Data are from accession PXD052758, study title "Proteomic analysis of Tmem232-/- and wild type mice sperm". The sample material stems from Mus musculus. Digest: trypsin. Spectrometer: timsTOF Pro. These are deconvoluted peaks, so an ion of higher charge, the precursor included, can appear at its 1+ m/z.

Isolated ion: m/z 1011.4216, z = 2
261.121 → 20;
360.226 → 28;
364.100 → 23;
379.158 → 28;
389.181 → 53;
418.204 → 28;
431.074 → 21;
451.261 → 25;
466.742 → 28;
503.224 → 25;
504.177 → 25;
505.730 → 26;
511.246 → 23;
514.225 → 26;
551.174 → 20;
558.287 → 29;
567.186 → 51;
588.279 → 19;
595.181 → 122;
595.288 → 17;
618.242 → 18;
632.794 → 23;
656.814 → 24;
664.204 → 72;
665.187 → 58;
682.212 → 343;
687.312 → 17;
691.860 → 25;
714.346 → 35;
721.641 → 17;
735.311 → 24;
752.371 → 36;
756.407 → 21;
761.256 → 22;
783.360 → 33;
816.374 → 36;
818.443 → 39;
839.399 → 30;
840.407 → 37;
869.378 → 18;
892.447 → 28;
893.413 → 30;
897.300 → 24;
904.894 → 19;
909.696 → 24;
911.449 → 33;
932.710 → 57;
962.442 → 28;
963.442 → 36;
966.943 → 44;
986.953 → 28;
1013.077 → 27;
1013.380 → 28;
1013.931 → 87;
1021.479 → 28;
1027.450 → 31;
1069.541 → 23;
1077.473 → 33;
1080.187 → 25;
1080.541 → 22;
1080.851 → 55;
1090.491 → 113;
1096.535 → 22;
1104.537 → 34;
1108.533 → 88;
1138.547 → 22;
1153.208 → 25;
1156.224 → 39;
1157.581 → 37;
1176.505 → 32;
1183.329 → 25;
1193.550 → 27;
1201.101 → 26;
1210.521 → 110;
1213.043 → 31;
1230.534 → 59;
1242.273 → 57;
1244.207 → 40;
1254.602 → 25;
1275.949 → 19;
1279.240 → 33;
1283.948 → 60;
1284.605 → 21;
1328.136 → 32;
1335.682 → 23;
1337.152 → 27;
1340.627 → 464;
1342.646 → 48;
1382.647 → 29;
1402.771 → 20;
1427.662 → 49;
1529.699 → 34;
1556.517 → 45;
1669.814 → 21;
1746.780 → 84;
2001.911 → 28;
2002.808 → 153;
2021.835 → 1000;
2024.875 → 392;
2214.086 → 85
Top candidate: C(cam)DN(deam)GFSPPSGYSWDYLR (fair, 80%)
Neutral mass: 2020.829 Da
Annotated peaks: int GFSP at 389.181; y(3) at 451.261; a(5) at 567.186; b(5) at 595.181; b(6)-H2O at 664.204; b(6)-NH3 at 665.187; b(6) at 682.212; y(12)++ at 714.346; y(5) at 752.371; b(7)-H2O at 761.256; y(14)++ at 816.374; y(6) at 839.399; y(11) at 1340.627; y(12) at 1427.662; y(15) at 1746.780; p at 2021.835